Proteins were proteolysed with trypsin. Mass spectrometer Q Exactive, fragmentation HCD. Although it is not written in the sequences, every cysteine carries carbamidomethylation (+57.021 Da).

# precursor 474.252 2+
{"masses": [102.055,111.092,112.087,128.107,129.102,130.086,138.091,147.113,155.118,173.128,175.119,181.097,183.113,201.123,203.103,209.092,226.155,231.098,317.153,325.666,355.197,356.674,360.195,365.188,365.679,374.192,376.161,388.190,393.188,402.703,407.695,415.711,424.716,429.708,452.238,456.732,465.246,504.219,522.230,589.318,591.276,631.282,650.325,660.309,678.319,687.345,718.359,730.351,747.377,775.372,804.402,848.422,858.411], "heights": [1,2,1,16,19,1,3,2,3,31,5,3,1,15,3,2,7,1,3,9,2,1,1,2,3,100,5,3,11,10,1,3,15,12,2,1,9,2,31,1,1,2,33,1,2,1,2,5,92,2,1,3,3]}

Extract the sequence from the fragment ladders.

In neutral form, the 2+ precursor at m/z 474.252 has a mass of 946.489 Da.

From a start of water plus a proton (19.018), the y ions read from the C-terminal end:
y1 175.119: +156.101 = R
y? 393.188: +218.069 = tentatively A + M(+15.99), or M + S, order unknown
y? 522.230: +129.042 = E
y? 650.325: +128.095 = K
y? 747.377: +97.052 = P
y? 848.422: +101.045 = T
Delta (MH+ - last y): 99.07 = V

Partial sequence: VTPKE<gap 218.069>R.

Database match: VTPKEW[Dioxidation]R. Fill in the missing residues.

- W[Dioxidation]: calculated 218.069, observed 218.069
Its calculated mass is 946.487 Da, and the precursor gives 946.489.

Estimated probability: 0.90
Fragment matches:
102.055	imm E
112.087	imm R-NH3
173.128	a2
175.119	y1
183.113	b2-H2O
201.123	b2
226.155	PK internal
317.153	y4-NH3^2+
325.666	y4^2+
355.197	PKE internal
365.188	y5-H2O^2+
365.679	y5-NH3^2+
374.192	y5^2+
376.161	y2-NH3
393.188	y2
415.711	y6-H2O^2+
424.716	y6^2+
465.246	precursor-H2O^2+
504.219	y3-H2O
522.230	y3
650.325	y4
730.351	y5-NH3
747.377	y5
848.422	y6